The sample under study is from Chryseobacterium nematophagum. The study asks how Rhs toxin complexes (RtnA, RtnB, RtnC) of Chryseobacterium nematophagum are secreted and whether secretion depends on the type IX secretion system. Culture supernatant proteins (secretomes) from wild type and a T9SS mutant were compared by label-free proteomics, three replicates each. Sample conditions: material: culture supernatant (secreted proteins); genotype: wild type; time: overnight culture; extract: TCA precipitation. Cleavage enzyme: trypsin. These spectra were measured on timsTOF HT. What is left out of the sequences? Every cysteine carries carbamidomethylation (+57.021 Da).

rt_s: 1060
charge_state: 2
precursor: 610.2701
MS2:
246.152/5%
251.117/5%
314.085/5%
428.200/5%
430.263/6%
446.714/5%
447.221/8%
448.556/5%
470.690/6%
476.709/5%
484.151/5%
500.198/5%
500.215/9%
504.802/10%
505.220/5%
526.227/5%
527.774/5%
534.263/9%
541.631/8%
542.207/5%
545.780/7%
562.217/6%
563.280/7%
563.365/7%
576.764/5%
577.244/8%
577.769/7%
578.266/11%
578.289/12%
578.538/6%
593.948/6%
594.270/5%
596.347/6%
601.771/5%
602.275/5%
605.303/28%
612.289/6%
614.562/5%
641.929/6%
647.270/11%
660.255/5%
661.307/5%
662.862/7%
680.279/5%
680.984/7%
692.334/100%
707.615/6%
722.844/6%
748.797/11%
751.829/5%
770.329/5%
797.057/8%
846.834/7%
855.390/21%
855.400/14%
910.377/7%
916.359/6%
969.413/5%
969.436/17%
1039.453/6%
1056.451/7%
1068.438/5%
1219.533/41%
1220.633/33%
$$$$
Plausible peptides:
1. YSNYSASSNAR (very high)
Calculated monoisotopic mass: 1218.5265 Da
Share of listed intensity explained: 38%
Taxon: Chryseobacterium nematophagum
Precursor neutral mass: 1218.526 Da
Stretches of unproven order: S7-N9, A10-R11
Ions assigned:
246.152,y2
428.200,y8++
476.709,y9-NH3++
534.263,y5
605.303,y6
692.334,y7
855.400,y8
969.436,y9
1039.453,y10-NH3
1056.451,y10
1219.533,parent